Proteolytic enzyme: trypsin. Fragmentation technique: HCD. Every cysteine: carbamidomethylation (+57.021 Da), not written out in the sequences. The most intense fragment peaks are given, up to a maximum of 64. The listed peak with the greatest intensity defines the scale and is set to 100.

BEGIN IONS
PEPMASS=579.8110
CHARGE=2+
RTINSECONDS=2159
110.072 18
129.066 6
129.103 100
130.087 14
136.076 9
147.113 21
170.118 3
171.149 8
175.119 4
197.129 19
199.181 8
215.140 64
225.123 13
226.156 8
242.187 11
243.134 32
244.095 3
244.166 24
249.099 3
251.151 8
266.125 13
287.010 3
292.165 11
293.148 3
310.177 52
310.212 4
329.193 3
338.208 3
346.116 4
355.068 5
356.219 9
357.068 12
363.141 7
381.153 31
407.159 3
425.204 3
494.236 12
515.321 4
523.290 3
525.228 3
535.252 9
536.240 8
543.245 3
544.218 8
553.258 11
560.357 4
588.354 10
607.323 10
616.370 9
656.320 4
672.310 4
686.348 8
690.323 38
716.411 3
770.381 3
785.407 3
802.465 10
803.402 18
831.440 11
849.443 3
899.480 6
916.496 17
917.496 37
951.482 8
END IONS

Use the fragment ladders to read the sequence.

For the precursor at m/z 579.8110 in charge state 2+, the neutral mass is 1157.607 Da.

y fragments, read from the C-terminus, starting with one water and one proton (19.018):
y1 147.113: +128.095 = K
y2 310.177: +163.064 = Y
y3 425.204: +115.027 = possibly D
y4 553.258: +128.054 = Q
y5 690.323: +137.065 = H
y6 803.402: +113.079 = L/I
y7 916.496: +113.094 = L/I
From the final y ion to the whole peptide (MH+): 242.12 = possibly E + L/I, or K + N, or N + Q

b series from the N-terminal end, starting value H+ (1.007):
b2 243.134: +242.127 = possibly E + L/I, or K + N
b3 356.219: +113.085 = L/I
b? 849.443: +493.224 = a gap that this step does not resolve
What is left from the last b ion to MH+ less water: 291.16 = possibly K + Y

The steps fix [242.127]LLHQ[115.027]YK, where a mass stands for residues that they leave open. Leu and Ile weigh the same, so both are written L.

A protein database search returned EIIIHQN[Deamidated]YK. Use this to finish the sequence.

EI weighs 242.127, for the gap of 242.127.
N[Deamidated] weighs 115.027, for the gap of 115.027.
The whole peptide comes to 1157.608 Da, against 1157.607 measured.

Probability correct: 99%
Peak identities:
110.072 Imm-H
129.103 y1-H2O
130.087 y1-NH3
136.076 Imm-Y
147.113 y1
215.140 a2
225.123 b2-H2O
243.134 b2
244.095 int. QN[Deamidated]
251.151 int. IH
266.125 int. HQ
292.165 y2-H2O
293.148 y2-NH3
310.177 y2
338.208 b3-H2O
356.219 b3
381.153 int. HQN[Deamidated]
407.159 int. QN[Deamidated]Y
425.204 y3
494.236 int. IHQN[Deamidated]
535.252 y4-H2O
536.240 y4-NH3
544.218 int. HQN[Deamidated]Y
553.258 y4
588.354 b5-H2O
690.323 y5
716.411 b6-H2O
803.402 y6
831.440 b7-H2O
849.443 b7
916.496 y7